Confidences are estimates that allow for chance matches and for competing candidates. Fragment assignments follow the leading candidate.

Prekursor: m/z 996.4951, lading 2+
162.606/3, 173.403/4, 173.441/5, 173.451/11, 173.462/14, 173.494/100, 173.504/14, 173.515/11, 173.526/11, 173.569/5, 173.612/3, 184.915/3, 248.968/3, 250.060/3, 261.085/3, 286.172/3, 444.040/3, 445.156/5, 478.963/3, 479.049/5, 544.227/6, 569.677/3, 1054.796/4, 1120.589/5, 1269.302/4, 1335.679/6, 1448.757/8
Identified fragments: 445.156 -> b(4) | 544.227 -> b(5) | 1120.589 -> y(10) | 1335.679 -> y(12) | 1448.757 -> y(13)
Best match: DAEEVISQTIDTIADMIK
Probability: 60%
Other candidates: anything else (40%)

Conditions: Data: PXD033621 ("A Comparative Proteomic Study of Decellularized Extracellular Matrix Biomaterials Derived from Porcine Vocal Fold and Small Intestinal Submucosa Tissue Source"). The sample is from Sus scrofa. Recorded for this sample: material: vocal fold; treatment: decellularized. Protease: trypsin. MS/MS acquired on Orbitrap Fusion.